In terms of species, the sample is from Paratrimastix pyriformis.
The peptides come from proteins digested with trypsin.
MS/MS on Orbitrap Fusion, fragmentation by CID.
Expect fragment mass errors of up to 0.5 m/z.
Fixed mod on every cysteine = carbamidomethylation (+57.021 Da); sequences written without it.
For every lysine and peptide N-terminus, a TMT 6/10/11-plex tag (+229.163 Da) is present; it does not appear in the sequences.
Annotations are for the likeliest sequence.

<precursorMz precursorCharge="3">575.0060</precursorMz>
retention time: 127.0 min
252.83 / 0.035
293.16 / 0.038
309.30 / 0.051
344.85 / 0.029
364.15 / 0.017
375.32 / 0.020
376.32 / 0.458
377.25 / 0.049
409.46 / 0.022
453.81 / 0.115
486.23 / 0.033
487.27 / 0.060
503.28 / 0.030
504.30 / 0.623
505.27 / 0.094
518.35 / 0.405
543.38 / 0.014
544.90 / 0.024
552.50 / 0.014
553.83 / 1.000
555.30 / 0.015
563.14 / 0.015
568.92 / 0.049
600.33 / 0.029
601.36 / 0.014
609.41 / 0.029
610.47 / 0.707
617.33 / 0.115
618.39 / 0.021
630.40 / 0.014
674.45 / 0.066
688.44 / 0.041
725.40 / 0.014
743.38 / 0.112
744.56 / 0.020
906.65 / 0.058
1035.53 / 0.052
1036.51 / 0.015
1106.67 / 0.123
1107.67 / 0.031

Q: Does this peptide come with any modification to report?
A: No reportable modification.

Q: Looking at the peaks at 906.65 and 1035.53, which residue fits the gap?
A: For a gap of 128.88, the match is glutamate (E), with residue mass 129.04.

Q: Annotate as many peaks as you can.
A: 553.83 -> b(8)++, 610.47 -> b(9)++, 504.30 -> y(2), 376.32 -> y(1), 518.35 -> b(7)++, 1106.67 -> b(8), 453.81 -> b(6)++, 617.33 -> y(3), 743.38 -> b(5), 505.27 -> y(2) M+1, 674.45 -> b(10)++, 487.27 -> y(2)-NH3, 906.65 -> b(6), 1035.53 -> b(7), 309.30 -> y(3)++, 377.25 -> y(1) M+1, 688.44 -> y(4), 252.83 -> y(2)++, 486.23 -> y(2)-H2O, 1107.67 -> b(8) M+1, 344.85 -> y(4)++, 600.33 -> y(3)-NH3, 544.90 -> b(8)-H2O++, 409.46 -> y(5)++, 618.39 -> y(3) M+1, 744.56 -> b(5) M+1, 1036.51 -> b(7) M+1, 601.36 -> y(3)-NH3 M+1, 543.38 -> b(3), 630.40 -> b(4)

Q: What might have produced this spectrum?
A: {"LEASLYEALQK": "99%"}

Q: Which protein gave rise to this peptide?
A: DNA helicase (PAPYR_892, A0ABQ8UX00), residues 1427 to 1437.

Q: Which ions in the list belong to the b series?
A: b3, b4, b5, b6, b7, b8, b9 and b10.

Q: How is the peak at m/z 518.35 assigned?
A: Identity of m/z 518.35: b(7)++ - the first 7 residues (LEASLYE), charge 2+.

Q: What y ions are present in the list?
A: y1, y2, y3, y4 and y5.